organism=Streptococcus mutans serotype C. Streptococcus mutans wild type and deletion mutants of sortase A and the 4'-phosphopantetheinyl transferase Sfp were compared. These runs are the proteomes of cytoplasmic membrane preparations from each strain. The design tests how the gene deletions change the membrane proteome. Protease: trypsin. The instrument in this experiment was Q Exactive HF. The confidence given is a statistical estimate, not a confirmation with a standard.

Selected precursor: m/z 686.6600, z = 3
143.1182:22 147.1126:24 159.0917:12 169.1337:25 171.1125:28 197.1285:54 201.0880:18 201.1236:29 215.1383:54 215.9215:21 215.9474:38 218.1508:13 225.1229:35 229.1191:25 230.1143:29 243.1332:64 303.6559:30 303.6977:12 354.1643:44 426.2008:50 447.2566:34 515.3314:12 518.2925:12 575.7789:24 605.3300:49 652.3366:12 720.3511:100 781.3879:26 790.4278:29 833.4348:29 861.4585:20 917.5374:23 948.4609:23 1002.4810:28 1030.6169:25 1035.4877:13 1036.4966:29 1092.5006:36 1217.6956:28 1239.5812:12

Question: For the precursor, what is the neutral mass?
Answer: (m/z − 1.00728) × 3 = 2056.958 Da.

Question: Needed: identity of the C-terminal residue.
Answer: It is lysine (K).

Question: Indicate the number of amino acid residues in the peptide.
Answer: It contains 19 residues.

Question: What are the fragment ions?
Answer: 147.1126 -> y(1), 218.1508 -> y(2), 447.2566 -> y(4), 518.2925 -> y(5), 605.3300 -> y(6), 720.3511 -> y(7), 833.4348 -> y(8), 948.4609 -> y(9), 1035.4877 -> y(10), 1239.5812 -> y(12), 243.1332 -> b(2), 201.1236 -> y(2)-NH3, 225.1229 -> b(2)-H2O, 354.1643 -> b(3)-H2O, 215.1383 -> a(2), 201.0880 -> internal-EA, 229.1191 -> internal-DL, 230.1143 -> internal-TQ

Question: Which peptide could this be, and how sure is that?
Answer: ELEAFTQFGSDLDSATQAK [very high, 99%]
Probably mixed in: SKDHAIEPSANLVPVNDPTLLWINSGVATLKK [z=5] - 652.3366 -> b(6), 781.3879 -> b(7), 917.5374 -> y(9), 1030.6169 -> y(10)